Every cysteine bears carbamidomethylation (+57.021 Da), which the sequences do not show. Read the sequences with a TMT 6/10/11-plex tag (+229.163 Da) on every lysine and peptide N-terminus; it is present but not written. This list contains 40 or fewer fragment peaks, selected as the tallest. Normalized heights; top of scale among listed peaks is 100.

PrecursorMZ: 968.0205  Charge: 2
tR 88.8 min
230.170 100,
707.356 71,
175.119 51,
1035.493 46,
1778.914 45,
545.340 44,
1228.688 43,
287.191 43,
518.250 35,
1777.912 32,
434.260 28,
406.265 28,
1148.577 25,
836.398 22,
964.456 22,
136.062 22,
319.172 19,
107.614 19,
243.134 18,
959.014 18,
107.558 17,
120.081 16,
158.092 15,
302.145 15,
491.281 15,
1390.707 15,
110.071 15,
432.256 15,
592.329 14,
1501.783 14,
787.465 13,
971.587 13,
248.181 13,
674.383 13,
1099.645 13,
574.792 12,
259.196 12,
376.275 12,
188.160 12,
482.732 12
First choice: GFGTDEQAIIELLGSR
ID confidence: 0.99
Molecular formula: C82[13C]4H140N21[15N]O28 | Calculated monoisotopic mass: 1934.0312 Da | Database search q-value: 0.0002 | Precursor neutral mass: 1934.026 Da | Order not shown by the fragments: G14-S15
Annotation: 175.119 [y1 +R], 319.172 [y3 +GS], 432.256 [y4 +L], 545.340 [y5 +L], 674.383 [y6 +E], 787.465 [y7 +I], 971.587 [y9 +AI], 1099.645 [y10 +Q], 1228.688 [y11 +E], 1501.783 [y14 +GTD], 287.191 [b1 +G], 434.260 [b2 +F], 491.281 [b3 +G], 592.329 [b4 +T], 707.356 [b5 +D], 836.398 [b6 +E], 964.456 [b7 +Q], 1035.493 [b8 +A], 1148.577 [b9 +I], 1390.707 [b11 +IE], 158.092 [y1-NH3], 302.145 [y3-NH3], 259.196 [a1], 406.265 [a2], 959.014 [precursor-H2O²⁺], 243.134 [int(IE)], 120.081 [imm. F], 230.170 [whole tag]

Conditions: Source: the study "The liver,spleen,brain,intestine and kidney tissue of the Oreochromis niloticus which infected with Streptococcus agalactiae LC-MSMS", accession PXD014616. Organism of origin: Oreochromis niloticus niloticus. Recorded for this sample: fraction: 10. enzyme=trypsin. Mass spectrometer: Q Exactive. Fragmentation method: HCD.